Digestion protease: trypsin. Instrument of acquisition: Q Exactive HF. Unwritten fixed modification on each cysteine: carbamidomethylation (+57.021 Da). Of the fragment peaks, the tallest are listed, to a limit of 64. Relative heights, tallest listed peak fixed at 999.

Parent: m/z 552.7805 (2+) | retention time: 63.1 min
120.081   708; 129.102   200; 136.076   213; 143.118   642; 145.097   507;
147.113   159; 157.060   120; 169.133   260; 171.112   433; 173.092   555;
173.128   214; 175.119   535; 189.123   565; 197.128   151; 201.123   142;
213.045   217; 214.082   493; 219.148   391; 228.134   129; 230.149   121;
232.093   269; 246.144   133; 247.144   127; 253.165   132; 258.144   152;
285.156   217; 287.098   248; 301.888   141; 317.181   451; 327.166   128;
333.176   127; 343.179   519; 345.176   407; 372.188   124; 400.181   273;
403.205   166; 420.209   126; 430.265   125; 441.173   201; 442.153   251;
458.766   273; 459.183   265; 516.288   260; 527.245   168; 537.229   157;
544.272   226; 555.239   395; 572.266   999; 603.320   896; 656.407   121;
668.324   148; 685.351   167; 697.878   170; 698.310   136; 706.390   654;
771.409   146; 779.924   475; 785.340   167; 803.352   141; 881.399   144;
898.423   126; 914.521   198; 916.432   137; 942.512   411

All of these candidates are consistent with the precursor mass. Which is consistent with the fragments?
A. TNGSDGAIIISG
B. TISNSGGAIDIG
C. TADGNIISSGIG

Candidate C, TADGNIISSGIG.

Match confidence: near certain
Peak assignments: 145.097 [a2] | 171.112 [y2-H2O] | 173.092 [b2] | 189.123 [y2] | 214.082 [int(SSG-H2O)] | 228.134 [y3-H2O] | 232.093 [int(SSG)] | 246.144 [y3] | 258.144 [int(SGI)] | 285.156 [int(GNI)] | 287.098 [int(DGN)] | 333.176 [y4] | 345.176 [int(ISSG)] | 400.181 [int(DGNI)] | 420.209 [y5] | 441.173 [b5-H2O] | 442.153 [b5-NH3] | 459.183 [b5] | 544.272 [a6] | 555.239 [b6-NH3] | 572.266 [b6] | 668.324 [b7-NH3] | 685.351 [b7] | 898.423 [b10-H2O] | 916.432 [b10]